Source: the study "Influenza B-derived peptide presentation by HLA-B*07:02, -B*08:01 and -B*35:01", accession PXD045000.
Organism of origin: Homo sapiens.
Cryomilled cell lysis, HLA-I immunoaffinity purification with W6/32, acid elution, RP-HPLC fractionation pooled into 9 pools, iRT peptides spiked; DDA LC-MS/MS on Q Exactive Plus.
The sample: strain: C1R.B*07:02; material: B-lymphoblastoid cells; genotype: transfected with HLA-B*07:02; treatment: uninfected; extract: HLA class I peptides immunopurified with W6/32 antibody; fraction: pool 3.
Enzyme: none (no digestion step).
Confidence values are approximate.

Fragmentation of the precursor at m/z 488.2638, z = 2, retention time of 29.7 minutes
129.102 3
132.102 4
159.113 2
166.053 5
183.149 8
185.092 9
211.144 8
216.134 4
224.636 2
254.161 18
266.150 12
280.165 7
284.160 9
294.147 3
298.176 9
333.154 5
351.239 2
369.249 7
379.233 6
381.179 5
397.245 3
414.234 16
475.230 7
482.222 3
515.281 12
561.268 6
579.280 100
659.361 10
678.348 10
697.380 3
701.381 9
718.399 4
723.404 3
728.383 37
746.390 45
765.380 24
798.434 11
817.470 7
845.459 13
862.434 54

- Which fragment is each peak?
  166.05 -> y1 +M[Oxidation], 294.15 -> y2 +K, 381.18 -> y3 +S, 482.22 -> y4 +T, 579.28 -> y5 +P, 678.35 -> y6 +V, 765.38 -> y7 +S, 862.43 -> y8 +P, 211.14 -> b2 +LP, 298.18 -> b3 +S, 397.25 -> b4 +V, 515.28 -> y5-CH4SO, 561.27 -> y5-H2O, 701.38 -> y7-CH4SO, 798.43 -> y8-CH4SO, 280.17 -> b3-H2O, 379.23 -> b4-H2O, 183.15 -> a2, 369.25 -> a4, 185.09 -> int(PS), 216.13 -> int(SK), 266.15 -> int(PSV-H2O), 284.16 -> int(PSV), 414.23 -> int(PTSK)

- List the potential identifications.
  LPSVPTSKM[Oxidation], high, 99%
Probably mixed in: RPPPPNSVI [z=2] - 132.10 -> y1, 254.16 -> b2, 659.36 -> b6, 723.40 -> y7, 746.39 -> b7, 845.46 -> b8